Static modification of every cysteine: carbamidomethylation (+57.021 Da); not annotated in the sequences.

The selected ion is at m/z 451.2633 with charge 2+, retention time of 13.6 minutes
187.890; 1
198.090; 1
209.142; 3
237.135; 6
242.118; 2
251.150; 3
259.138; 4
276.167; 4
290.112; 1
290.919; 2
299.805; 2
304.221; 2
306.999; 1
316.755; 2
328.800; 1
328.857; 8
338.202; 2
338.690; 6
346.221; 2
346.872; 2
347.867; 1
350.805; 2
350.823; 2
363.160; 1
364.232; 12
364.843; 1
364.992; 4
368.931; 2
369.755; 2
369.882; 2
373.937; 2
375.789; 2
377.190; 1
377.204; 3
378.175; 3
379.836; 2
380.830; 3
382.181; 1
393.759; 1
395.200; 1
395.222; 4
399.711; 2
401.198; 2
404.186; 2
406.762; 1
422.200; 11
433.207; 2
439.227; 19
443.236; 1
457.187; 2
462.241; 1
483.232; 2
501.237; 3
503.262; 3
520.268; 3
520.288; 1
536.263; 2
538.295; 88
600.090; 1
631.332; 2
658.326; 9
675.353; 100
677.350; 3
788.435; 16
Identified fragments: 276.167 y2; 439.227 y3; 538.295 y4; 675.353 y5; 788.435 y6; 364.232 b3; 259.138 y2-NH3; 422.200 y3-NH3; 520.288 y4-H2O; 658.326 y5-NH3; 346.221 b3-H2O; 237.135 internal HV; 251.150 internal LH
Possible peptides: {"ILHVYTR": "99%"}
Modified residues: none
Chemical formula: C42H68N12O10
Calculated mass: 900.5181 Da
Precursor mass error: -6.7 ppm
Matched intensity: 72%
Cleavages seen: 5 of 6
Organism: Bos taurus
Stretches of unproven order: T6-R7

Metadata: The sample is from Bos taurus. Cleaved with trypsin. MS used: timsTOF Pro.